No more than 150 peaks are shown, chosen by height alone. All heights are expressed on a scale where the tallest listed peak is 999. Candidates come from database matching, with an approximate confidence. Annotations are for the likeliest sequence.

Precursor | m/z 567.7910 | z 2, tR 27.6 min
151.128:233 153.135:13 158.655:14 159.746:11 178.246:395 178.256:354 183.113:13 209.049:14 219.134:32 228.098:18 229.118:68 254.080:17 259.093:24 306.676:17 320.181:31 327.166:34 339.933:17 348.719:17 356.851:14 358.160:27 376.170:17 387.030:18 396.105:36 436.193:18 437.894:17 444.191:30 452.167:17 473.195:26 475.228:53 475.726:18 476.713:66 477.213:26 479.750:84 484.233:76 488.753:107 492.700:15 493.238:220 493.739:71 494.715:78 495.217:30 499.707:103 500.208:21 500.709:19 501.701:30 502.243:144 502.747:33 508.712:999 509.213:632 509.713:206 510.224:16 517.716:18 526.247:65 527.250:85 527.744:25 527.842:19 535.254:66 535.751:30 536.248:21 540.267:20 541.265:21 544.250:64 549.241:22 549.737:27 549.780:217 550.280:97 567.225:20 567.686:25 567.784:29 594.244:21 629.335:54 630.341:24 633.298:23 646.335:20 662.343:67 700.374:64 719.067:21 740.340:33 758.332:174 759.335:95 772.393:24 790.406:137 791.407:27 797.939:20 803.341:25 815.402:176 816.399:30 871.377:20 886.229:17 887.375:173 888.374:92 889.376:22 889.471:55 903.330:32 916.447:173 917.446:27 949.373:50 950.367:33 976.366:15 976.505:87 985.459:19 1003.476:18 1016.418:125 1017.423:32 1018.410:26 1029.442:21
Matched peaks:
219.134 → y2
320.181 → y3
662.343 → y6
790.406 → y7
889.471 → y8
976.505 → y9
488.753 → y9++
629.335 → b6
700.374 → b7
815.402 → b8
916.447 → b9
1003.476 → b10
502.243 → b10++
772.393 → y7-H2O
479.750 → y9-H2O++
228.098 → b3-H2O
327.166 → b4-H2O
985.459 → b10-H2O
493.238 → b10-H2O++
493.739 → b10-H2O++ 13C
502.747 → b10++ 13C
630.341 → b6 13C
791.407 → y7 13C
816.399 → b8 13C
917.446 → b9 13C
Shortlist:
1) SASVQRADTSL, 99%
Calculated mass: 1133.5677 Da | Matched intensity: 23% | Backbone bonds with an ion: 9 of 10 | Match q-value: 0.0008 | Organism: Homo sapiens | Stretches of unproven order: S1-A2

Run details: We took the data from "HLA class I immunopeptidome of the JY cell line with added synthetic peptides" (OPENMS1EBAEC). Sample origin: Homo sapiens. Sample details: strain: JY cell line. Take into account that no protease digestion was applied to these peptides. Fragment ions were generated by CID.